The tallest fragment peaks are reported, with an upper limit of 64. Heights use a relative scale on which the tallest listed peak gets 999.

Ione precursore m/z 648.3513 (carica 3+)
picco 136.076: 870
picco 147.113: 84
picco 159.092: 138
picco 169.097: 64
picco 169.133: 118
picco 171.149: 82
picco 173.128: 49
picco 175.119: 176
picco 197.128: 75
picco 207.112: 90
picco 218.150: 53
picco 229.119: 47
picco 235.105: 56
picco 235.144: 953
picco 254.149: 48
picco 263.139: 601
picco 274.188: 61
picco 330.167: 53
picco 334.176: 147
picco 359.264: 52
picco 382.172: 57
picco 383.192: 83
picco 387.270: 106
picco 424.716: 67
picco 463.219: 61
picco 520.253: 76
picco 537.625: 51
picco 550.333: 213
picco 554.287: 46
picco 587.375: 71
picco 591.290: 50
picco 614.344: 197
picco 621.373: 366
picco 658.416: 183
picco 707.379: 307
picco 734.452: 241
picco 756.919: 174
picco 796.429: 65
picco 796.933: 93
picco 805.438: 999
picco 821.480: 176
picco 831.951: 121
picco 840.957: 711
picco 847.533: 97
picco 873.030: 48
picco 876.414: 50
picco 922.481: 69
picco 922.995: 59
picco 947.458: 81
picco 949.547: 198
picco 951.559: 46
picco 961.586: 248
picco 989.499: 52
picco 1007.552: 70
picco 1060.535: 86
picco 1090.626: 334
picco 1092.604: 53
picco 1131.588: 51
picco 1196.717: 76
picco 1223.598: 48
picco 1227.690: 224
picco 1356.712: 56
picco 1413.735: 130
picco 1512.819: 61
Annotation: y1 (175.119), y2 (274.188), y3 (387.270), y4 (550.333), y5 (621.373), y6 (734.452), y7 (847.533), y8 (961.586), y9 (1090.626), y10 (1227.690), y10++ (614.344), y11 (1356.712), y12 (1413.735), y12++ (707.379), y13 (1512.819), y13++ (756.919), y14++ (805.438), y15++ (840.957), y16++ (922.481), b2 (263.139), b3 (334.176), y14-H2O++ (796.429), y14-NH3++ (796.933), y15-H2O++ (831.951), a2 (235.144), internal AP (169.097), internal PV-CO (169.133), internal PV (197.128), internal YA-CO (207.112), internal YA (235.105), internal PVG (254.149), internal PVGE (383.192), internal PVGEH (520.253), imm Y (136.076)
Candidates:
1. VYAPVGEHENLLAYLVR | 99%
Modifications: none; Formula: C90H139N23O25; Precursor error: +0.4 ppm; Explained intensity: 79%; Order not shown by the fragments: none

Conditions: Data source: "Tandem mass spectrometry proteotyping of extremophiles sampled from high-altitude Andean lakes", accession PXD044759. Sample conditions: organism: unclassified Chromatiaceae bacterium; strain: isolate SS13; material: cells. The proteins underwent trypsin digestion. Acquisition instrument: Q Exactive HF.